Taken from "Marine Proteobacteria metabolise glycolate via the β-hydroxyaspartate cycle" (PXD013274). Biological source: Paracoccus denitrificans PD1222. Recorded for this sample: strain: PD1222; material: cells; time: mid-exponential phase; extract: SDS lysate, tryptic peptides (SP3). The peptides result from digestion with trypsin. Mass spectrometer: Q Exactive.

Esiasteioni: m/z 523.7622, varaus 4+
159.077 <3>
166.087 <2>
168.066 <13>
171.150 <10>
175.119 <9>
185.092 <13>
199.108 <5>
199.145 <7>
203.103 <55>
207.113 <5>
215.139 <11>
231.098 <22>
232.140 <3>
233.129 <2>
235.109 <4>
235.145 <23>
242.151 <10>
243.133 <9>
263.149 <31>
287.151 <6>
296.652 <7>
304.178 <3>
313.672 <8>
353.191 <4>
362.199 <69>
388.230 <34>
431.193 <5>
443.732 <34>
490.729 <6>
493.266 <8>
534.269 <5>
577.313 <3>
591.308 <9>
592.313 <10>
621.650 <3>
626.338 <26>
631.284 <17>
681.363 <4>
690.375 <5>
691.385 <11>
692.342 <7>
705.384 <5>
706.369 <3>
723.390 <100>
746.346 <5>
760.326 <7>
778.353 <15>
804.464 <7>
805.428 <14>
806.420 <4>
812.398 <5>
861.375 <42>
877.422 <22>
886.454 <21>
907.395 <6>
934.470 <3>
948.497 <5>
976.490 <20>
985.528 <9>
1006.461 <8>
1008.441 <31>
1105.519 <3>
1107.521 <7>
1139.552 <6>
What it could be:
1. TEFRPDDFVVYPTHGVGR - secure
Modified residues: none | Chemical formula: C95H138N26O28 | Calculated monoisotopic mass: 2091.0174 Da | Precursor mass error: +1.1 ppm | Intensity explained: 64% | Source protein: Transcriptional regulator, CarD family (Pden_1825, A1B328) | Residues: 7-24 | Taxon: Paracoccus denitrificans
Labelled peaks: 171.150 VV-CO internal, 175.119 y1, 199.108 PT internal, 199.145 VV internal, 203.103 a2, 231.098 b2, 232.140 y2, 263.149 y5²⁺, 304.178 FR internal, 313.672 y6²⁺, 353.191 y7-H2O²⁺, 362.199 y7²⁺, 388.230 y4, 431.193 b7²⁺, 443.732 y8²⁺, 493.266 y9²⁺, 534.269 b4, 626.338 y6, 705.384 y7-H2O, 706.369 y7-NH3, 723.390 y7, 746.346 b6, 861.375 b7, 886.454 y8, 985.528 y9, 1008.441 b8, 1107.521 b9